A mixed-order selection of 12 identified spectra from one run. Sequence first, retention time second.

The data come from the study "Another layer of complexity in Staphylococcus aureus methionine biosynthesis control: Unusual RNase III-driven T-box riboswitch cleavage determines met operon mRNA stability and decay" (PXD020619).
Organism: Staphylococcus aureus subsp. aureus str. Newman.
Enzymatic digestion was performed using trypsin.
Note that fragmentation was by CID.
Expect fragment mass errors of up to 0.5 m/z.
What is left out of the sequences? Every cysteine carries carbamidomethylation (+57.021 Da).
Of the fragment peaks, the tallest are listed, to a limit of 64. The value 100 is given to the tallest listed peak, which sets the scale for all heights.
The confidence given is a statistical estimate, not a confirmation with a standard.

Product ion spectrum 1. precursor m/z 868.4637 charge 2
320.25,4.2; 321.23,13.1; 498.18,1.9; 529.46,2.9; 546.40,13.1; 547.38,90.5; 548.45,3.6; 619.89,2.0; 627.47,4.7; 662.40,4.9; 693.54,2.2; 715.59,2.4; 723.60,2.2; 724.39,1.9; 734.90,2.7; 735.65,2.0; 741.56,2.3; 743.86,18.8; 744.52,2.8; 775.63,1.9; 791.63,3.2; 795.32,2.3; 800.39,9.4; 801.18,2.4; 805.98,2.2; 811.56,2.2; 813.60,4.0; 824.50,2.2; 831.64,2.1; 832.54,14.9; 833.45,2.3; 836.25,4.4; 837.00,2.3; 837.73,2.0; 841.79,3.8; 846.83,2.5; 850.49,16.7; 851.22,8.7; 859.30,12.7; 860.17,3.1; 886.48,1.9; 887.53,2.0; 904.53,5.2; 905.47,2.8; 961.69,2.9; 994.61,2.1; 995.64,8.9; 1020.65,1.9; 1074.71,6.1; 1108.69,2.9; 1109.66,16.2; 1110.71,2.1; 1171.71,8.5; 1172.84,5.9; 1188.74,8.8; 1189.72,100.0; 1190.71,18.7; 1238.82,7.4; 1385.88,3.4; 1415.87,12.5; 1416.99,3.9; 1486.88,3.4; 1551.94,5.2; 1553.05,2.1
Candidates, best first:
  K[Label:13C(6)15N(2)]LTFENYGLDPEK[Label:13C(6)15N(2)]R[Label:13C(6)15N(4)] (prob. 99%)
Assignments: y2 (321.23) | y4-H2O (529.46) | y9-H2O++ (546.40) | y4 (547.38) | y4 13C (548.45) | y10++ (619.89) | b5 (627.47) | y5 (662.40) | y11++ (693.54) | b6-H2O (723.60) | b6 (741.56) | y12++ (743.86) | y6 (775.63) | y13++ (800.39) | y7 (832.54) | y7 13C (833.45) | prec-H2O++ (859.30) | b7-H2O (886.48) | b7-NH3 (887.53) | b7 (904.53) | b7 13C (905.47) | b8 (961.69) | y8 (995.64) | b9 (1074.71) | y9 (1109.66) | y9 13C (1110.71) | b10-H2O (1171.71) | b10-H2O 13C (1172.84) | b10 (1189.72) | b10 13C (1190.71) | y10 (1238.82) | y11 (1385.88) | b12 (1415.87) | b12 13C (1416.99) | y12 (1486.88) | b13 (1551.94) | b13 13C (1553.05)
tR = 66.5 min

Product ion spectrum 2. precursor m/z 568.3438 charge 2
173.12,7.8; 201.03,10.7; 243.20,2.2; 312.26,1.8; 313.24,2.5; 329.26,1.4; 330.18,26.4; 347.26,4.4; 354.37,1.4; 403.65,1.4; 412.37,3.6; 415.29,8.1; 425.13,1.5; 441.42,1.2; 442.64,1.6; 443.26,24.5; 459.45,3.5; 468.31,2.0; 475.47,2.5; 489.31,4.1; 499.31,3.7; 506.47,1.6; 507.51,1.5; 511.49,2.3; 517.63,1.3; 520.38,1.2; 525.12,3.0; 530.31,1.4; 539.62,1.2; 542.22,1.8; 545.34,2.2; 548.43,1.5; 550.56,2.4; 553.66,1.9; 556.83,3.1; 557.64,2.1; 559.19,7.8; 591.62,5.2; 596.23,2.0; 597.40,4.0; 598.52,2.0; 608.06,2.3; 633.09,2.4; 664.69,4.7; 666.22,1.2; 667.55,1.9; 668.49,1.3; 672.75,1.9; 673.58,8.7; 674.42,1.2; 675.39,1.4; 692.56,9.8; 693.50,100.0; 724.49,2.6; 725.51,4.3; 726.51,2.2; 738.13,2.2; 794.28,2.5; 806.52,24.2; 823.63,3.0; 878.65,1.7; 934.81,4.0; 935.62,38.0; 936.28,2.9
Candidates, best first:
  SLEIPAIVGTK[Label:13C(6)15N(2)] (prob. 99%)
Assignments: a2 (173.12) | b2 (201.03) | y3 (313.24) | b3 (330.18) | y7++ (347.26) | y4 (412.37) | a4 (415.29) | b4 (443.26) | y7 (693.50) | b7 (724.49) | y8 (806.52) | b8 (823.63) | y9 (935.62)
tR = 89.5 min

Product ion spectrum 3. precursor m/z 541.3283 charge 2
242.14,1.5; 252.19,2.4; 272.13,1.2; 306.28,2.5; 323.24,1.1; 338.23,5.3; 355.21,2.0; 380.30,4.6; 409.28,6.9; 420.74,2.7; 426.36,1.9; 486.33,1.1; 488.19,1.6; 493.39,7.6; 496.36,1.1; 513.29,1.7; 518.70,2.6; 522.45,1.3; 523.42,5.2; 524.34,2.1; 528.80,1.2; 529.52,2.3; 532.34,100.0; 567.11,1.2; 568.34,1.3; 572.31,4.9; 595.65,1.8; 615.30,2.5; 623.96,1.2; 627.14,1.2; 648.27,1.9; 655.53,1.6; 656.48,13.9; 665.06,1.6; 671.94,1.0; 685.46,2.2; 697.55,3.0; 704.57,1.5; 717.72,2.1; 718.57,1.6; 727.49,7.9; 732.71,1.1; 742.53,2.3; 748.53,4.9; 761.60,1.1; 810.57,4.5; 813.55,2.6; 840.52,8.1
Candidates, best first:
  QLLAYLGAPK[Label:13C(6)15N(2)] (prob. 99%)
Assignments: y2 (252.19) | y3-NH3 (306.28) | b3-NH3 (338.23) | b3 (355.21) | y4 (380.30) | b4-NH3 (409.28) | y5 (493.39) | prec-H2O++ (532.34) | b5-NH3 (572.31) | y6 (656.48) | b6-NH3 (685.46) | y7 (727.49) | b7-NH3 (742.53) | b8-NH3 (813.55) | y8 (840.52)
tR = 79.8 min

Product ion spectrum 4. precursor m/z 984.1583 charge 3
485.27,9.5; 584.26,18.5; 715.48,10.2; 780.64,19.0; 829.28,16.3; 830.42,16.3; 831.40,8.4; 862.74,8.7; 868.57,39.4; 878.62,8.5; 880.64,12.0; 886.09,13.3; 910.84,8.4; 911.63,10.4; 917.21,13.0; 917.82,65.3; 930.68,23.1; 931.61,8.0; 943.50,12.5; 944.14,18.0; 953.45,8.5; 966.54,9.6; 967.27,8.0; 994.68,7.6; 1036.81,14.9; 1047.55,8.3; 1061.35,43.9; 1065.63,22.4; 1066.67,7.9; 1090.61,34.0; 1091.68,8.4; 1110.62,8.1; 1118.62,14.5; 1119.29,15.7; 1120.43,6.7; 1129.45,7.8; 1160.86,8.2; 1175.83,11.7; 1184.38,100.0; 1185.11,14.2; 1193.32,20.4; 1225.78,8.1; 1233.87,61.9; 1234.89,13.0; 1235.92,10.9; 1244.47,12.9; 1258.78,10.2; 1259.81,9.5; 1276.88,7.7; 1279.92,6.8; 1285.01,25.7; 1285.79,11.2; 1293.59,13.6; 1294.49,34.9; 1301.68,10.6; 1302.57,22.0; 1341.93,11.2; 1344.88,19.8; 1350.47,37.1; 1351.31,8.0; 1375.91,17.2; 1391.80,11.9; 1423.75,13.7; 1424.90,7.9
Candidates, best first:
  SIFHVMDFISVDK[Label:13C(6)15N(2)]ENDANWETVLPK[Label:13C(6)15N(2)] (prob. 99%)
Assignments: b4 (485.27) | b5 (584.26) | b6 (715.48) | y13++ (780.64) | b7 (830.42) | b7 13C (831.40) | y22+++ (868.57) | y15-H2O++ (878.62) | y7 (880.64) | b15++ (886.09) | y23+++ (917.82) | b16++ (943.50) | y8 (994.68) | y18++ (1061.35) | y9 (1065.63) | y9 13C (1066.67) | b9 (1090.61) | b9 13C (1091.68) | y19++ (1118.62) | b19++ (1129.45) | y20++ (1184.38) | y21++ (1233.87) | y11 (1294.49) | b23++ (1350.47) | y23++ (1375.91) | b12 (1391.80) | y12 (1423.75) | y12 13C (1424.90)
tR = 137.5 min

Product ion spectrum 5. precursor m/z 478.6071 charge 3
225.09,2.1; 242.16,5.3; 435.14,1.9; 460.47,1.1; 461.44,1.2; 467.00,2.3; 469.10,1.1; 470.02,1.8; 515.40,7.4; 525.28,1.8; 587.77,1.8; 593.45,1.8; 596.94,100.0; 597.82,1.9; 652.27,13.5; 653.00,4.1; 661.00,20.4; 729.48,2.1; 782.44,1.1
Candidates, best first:
  IQYGGSVK[Label:13C(6)15N(2)]PNNIK[Label:13C(6)15N(2)] (prob. 99%)
Assignments: b2-NH3 (225.09) | b2 (242.16) | y10++ (515.40) | y11++ (596.94) | y12-H2O++ or y12-NH3++ (652.27) | y12++ (661.00) | y6 (729.48)
tR = 34.2 min

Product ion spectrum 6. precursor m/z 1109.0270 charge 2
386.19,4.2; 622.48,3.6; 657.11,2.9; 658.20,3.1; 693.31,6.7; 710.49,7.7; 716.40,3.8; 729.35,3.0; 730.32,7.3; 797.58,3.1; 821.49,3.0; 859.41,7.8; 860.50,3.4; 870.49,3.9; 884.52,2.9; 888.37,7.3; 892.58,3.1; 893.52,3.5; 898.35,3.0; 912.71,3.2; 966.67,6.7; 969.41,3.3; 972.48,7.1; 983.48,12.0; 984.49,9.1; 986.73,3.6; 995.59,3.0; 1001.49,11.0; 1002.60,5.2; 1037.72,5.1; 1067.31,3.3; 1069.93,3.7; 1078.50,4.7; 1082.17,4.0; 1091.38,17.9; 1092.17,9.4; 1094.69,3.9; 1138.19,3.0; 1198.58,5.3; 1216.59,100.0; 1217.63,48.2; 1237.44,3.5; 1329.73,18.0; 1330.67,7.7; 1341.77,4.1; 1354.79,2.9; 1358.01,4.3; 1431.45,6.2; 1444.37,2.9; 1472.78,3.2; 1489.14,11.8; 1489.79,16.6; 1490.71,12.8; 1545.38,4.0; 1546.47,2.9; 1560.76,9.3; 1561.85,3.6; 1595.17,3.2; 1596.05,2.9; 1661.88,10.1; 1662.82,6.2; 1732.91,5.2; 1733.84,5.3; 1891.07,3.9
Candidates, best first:
  QVVSAATACIPFLENDDSNR[Label:13C(6)15N(4)] (prob. 99%)
Assignments: y3 (386.19) | b8-H2O (710.49) | y6 (730.32) | y7 (859.41) | b9-H2O (870.49) | b9 (888.37) | y8 (972.48) | b10-H2O (983.48) | y18++ (995.59) | b10 (1001.49) | b10 13C (1002.60) | y10-H2O (1198.58) | y10 (1216.59) | y10 13C (1217.63) | y11 (1329.73) | y11 13C (1330.67) | b13-NH3 (1341.77) | y12-NH3 (1472.78) | y12 (1489.79) | y12 13C (1490.71) | y13 (1560.76) | y13 13C (1561.85) | y14 (1661.88) | y14 13C (1662.82) | y15 (1732.91) | y15 13C (1733.84)
tR = 113.4 min

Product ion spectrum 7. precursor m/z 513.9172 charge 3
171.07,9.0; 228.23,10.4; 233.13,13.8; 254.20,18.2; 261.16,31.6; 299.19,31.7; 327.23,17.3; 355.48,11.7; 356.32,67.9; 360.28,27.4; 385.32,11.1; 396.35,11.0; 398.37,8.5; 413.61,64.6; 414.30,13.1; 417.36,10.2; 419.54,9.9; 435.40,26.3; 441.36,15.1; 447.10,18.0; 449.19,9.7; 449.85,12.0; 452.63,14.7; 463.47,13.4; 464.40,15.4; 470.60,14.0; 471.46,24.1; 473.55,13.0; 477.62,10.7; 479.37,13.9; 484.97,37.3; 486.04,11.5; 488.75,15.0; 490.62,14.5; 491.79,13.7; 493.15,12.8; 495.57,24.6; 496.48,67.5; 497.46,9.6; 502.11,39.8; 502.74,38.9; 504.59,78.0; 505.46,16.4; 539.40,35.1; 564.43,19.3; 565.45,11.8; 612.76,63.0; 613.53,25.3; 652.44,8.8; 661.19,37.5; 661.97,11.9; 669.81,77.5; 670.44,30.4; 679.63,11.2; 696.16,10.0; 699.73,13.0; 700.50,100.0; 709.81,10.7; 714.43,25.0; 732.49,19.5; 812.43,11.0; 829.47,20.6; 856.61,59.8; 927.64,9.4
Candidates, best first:
  SNNFK[Label:13C(6)15N(2)]DDFEK[Label:13C(6)15N(2)]NR[Label:13C(6)15N(4)] (prob. 99%)
Assignments: y2 (299.19) | y5++ (356.32) | y6++ (413.61) | y3-H2O (417.36) | y3 (435.40) | y7++ (471.46) | y11+++ (484.97) | b8++ (488.75) | y8++ (539.40) | y4 (564.43) | y9++ (612.76) | y10++ (669.81) | b6 (714.43) | b7 (829.47)
tR = 36.5 min

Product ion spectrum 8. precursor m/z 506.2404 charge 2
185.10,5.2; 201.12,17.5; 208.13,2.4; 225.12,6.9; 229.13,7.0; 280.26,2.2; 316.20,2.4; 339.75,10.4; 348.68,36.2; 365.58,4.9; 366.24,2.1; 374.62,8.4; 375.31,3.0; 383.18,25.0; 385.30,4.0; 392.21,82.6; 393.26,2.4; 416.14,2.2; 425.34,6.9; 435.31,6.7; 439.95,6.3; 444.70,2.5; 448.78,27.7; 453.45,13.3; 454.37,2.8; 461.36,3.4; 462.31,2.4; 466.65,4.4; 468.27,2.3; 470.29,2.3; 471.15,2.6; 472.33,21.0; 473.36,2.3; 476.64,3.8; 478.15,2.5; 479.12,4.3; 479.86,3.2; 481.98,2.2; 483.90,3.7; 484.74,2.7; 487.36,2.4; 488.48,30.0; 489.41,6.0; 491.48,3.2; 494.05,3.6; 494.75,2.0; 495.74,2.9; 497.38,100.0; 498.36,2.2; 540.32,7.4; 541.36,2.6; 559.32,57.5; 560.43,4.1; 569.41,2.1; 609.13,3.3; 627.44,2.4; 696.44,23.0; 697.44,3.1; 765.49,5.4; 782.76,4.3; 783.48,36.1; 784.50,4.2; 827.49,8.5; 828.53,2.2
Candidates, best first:
  DISHSSAER[Label:13C(6)15N(4)] (prob. 99%)
Assignments: a2 (201.12) | b2 (229.13) | b3 (316.20) | y6-H2O++ (339.75) | y6++ (348.68) | y7-H2O++ (383.18) | y3 (385.30) | y7++ (392.21) | a4 (425.34) | b4-H2O (435.31) | y8++ (448.78) | b4 (453.45) | y4 (472.33) | y4 13C (473.36) | prec-H2O++ (497.38) | b5 (540.32) | y5 (559.32) | y5 13C (560.43) | b6 (627.44) | y6 (696.44) | y6 13C (697.44) | y7-H2O (765.49) | y7 (783.48) | y7 13C (784.50) | b8 (827.49) | b8 13C (828.53)
tR = 16.4 min

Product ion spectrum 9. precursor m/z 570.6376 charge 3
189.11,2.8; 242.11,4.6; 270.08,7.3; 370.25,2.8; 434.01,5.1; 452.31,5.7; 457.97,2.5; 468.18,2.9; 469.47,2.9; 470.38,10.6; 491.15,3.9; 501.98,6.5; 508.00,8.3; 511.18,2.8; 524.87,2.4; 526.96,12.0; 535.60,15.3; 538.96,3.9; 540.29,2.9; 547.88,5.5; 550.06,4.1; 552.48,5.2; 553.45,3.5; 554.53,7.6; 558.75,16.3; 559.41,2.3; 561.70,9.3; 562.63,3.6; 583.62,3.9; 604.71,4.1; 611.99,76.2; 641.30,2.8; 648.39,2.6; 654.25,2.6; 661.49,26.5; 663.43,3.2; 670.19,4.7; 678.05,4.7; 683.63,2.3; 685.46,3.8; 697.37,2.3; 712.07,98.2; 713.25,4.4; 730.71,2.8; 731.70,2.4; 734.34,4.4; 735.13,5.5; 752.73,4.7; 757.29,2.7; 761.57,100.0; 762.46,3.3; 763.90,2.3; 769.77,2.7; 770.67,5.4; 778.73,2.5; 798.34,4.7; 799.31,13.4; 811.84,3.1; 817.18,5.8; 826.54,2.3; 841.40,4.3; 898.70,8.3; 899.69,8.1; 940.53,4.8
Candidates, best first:
  STVTVGLADAFHELNK[Label:13C(6)15N(2)] (prob. 99%)
Assignments: b2 (189.11) | b5-H2O (470.38) | y14+++ (508.00) | y4 (511.18) | y9++ (526.96) | y11++ (611.99) | y5 (648.39) | y12++ (661.49) | y13++ (712.07) | y14++ (761.57)
tR = 98.8 min

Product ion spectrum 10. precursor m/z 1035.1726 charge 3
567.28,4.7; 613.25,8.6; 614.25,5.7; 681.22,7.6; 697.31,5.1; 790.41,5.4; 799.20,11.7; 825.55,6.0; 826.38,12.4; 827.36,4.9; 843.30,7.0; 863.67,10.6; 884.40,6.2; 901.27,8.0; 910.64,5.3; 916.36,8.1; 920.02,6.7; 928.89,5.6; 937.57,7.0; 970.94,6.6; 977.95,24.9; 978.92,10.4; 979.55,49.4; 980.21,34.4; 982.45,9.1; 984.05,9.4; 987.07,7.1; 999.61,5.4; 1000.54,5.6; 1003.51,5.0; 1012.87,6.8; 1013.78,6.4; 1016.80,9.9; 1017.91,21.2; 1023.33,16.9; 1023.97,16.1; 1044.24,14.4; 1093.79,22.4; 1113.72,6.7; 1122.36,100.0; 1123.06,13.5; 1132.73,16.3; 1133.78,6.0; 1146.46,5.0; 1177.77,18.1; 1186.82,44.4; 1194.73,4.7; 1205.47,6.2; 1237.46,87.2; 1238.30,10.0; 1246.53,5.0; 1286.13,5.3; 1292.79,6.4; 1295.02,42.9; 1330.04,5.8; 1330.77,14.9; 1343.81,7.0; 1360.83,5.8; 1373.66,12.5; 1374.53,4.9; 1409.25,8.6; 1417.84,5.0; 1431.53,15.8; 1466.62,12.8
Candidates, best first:
  QNDSADTEGVEPTYHVLDLQNVLR[Label:13C(6)15N(4)]EDK[Label:13C(6)15N(2)] (prob. 99%)
Assignments: b6-H2O (613.25) | y13++ (799.20) | b8-H2O (843.30) | y22+++ or b16-H2O++ (863.67) | b9-NH3 (901.27) | y24+++ (916.36) | b17++ (928.89) | y16++ (979.55) | b26+++ (984.05) | y17++ (1044.24) | y18++ (1093.79) | y19++ (1122.36) | y9 (1132.73) | y9 13C (1133.78) | b11 (1146.46) | y20-H2O++ (1177.77) | y20++ (1186.82) | y21++ (1237.46) | y22++ (1295.02) | y11-NH3 (1343.81) | y11 (1360.83) | y24++ (1373.66) | b25++ (1417.84) | y25++ (1431.53)
tR = 111.8 min

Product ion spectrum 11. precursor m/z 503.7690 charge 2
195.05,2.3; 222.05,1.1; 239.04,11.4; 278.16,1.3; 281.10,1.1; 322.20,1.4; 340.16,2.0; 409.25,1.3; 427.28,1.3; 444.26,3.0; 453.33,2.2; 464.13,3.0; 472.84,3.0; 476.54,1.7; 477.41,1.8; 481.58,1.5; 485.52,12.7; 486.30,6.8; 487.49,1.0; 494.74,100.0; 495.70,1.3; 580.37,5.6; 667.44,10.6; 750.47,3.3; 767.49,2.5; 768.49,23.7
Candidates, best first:
  THTSPVQAR[Label:13C(6)15N(4)] (prob. 99%)
Assignments: b2 (239.04) | b3-H2O (322.20) | b3 (340.16) | b4-H2O (409.25) | b4 (427.28) | y8-H2O++ (444.26) | y8++ (453.33) | prec-H2O++ (494.74) | y5 (580.37) | y6 (667.44) | y7-H2O (750.47) | y7 (768.49)
tR = 14.7 min

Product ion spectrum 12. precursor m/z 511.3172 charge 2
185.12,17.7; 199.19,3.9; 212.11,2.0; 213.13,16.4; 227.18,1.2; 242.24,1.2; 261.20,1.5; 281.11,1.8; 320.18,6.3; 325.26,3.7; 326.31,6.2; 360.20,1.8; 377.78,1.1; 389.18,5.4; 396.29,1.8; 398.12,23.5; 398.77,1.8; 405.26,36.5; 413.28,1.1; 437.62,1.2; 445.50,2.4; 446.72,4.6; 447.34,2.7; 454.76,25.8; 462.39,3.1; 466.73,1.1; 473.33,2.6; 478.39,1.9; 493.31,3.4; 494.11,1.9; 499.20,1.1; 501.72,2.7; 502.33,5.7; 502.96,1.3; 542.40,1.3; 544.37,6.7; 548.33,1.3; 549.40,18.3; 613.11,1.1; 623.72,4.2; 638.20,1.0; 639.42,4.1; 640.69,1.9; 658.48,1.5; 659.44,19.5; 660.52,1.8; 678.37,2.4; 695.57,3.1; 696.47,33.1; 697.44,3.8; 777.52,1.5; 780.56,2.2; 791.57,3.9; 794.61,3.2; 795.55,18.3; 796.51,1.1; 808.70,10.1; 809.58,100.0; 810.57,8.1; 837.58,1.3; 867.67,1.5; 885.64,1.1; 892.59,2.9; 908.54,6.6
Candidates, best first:
  IVLFSHLGK[Label:13C(6)15N(2)] (prob. 99%)
Assignments: a2 (185.12) | y2 (212.11) | b2 (213.13) | y3 (325.26) | b3 (326.31) | y7++ (405.26) | y8++ (454.76) | y4 (462.39) | b4 (473.33) | prec-H2O++ (502.33) | y5 (549.40) | y6-H2O (678.37) | y6 (696.47) | b6 (697.44) | y7-H2O (791.57) | y7 (809.58) | b7 (810.57) | y8 (908.54)
tR = 63.0 min